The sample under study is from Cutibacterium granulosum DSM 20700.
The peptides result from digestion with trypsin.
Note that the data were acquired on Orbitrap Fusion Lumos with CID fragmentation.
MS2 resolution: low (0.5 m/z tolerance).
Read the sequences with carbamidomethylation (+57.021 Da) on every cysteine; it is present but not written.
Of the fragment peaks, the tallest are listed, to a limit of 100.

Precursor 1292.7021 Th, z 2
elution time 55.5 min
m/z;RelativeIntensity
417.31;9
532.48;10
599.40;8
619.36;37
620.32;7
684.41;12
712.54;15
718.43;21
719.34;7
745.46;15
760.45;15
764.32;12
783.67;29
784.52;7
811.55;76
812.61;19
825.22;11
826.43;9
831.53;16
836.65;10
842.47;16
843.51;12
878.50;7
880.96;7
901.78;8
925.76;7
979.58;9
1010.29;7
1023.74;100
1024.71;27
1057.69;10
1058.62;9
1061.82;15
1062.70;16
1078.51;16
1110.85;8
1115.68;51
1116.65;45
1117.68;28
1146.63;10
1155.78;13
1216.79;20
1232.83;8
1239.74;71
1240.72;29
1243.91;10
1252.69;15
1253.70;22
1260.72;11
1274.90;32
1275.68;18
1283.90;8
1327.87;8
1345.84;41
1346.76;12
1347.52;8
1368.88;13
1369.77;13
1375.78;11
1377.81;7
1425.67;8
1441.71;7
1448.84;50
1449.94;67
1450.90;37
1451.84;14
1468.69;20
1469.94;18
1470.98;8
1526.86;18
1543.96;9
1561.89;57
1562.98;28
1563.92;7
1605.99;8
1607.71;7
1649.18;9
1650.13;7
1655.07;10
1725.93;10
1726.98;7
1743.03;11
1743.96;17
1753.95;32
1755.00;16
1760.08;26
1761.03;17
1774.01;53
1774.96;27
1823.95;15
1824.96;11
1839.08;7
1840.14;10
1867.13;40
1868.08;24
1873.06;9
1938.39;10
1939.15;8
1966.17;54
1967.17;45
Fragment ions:
y5: 532.48
b5: 599.40
y6: 619.36
y6 iso1: 620.32
b6: 712.54
y7: 718.43
y7 iso1: 719.34
a7: 783.67
b7: 811.55
b7 iso1: 812.61
y8: 831.53
y17-18(2+): 878.50
b9: 1023.74
b9 iso1: 1024.71
y12: 1216.79
b11: 1239.74
b11 iso1: 1240.72
parent-18(2+): 1283.90
y13: 1345.84
y13 iso1: 1346.76
b12: 1368.88
b12 iso1: 1369.77
b14: 1526.86
y15: 1561.89
y15 iso1: 1562.98
b15: 1655.07
b16: 1753.95
b16 iso1: 1755.00
y17: 1774.01
y17 iso1: 1774.96
a17: 1839.08
b17: 1867.13
b17 iso1: 1868.08
y18: 1873.06
b18: 1966.17
b18 iso1: 1967.17
Proposed sequence: FVRPVLVPDTDEGTQVIVSGQVTK
Posterior probability: 98%
Other possibilities: -
Chemical formula: C115H190N30O37; Theoretical neutral mass: 2583.3908 Da; Intensity explained: 51%; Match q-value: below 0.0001; Source protein: Dehydratase (L860_01120, A0A9X5LUM1); Order not fixed by the main ion series: F1-V5, P8-D9, T10-D11, G13-T14, G20-K24